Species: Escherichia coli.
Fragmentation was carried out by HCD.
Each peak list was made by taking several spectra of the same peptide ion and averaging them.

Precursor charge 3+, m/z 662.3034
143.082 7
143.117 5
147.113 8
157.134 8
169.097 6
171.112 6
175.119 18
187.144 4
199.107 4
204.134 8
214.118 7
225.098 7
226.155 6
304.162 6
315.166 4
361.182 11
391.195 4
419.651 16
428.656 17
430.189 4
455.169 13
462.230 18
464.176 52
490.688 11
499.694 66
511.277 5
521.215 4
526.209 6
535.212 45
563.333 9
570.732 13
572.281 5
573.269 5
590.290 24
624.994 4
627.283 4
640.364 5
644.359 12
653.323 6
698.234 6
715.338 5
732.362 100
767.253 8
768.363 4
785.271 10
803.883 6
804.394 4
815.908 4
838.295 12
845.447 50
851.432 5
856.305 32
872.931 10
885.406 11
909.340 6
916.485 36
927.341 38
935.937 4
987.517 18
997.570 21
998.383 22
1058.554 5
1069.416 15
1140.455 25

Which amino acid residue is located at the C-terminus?
R (arginine).

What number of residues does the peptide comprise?
Residues: 20.

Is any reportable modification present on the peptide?
No, none to report.

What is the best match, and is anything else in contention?
SHQDDDSAAAAALAAQTGER
ID confidence: almost certain

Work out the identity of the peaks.
175.119 is y1; 304.162 is y2; 361.182 is y3; 462.230 is y4; 590.290 is y5; 732.362 is y7; 845.447 is y8; 916.485 is y9; 987.517 is y10; 1058.554 is y11; 225.098 is b2; 698.234 is b6; 785.271 is b7; 856.305 is b8; 428.656 is b8(2+); 927.341 is b9; 464.176 is b9(2+); 998.383 is b10; 499.694 is b10(2+); 1069.416 is b11; 535.212 is b11(2+); 1140.455 is b12; 570.732 is b12(2+); 572.281 is y5-H2O; 573.269 is y5-NH3; 715.338 is y7-NH3; 767.253 is b7-H2O; 838.295 is b8-H2O; 419.651 is b8-H2O(2+); 909.340 is b9-H2O; 455.169 is b9-H2O(2+); 490.688 is b10-H2O(2+); 526.209 is b11-H2O(2+); 143.082 is int AA; 214.118 is int AAA

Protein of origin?
Protein translocase subunit SecA (secA, P10408), residues 858 to 877.

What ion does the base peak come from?
At m/z 732.362: y7, corresponding to the last 7 residues (AAQTGER), charge 1+.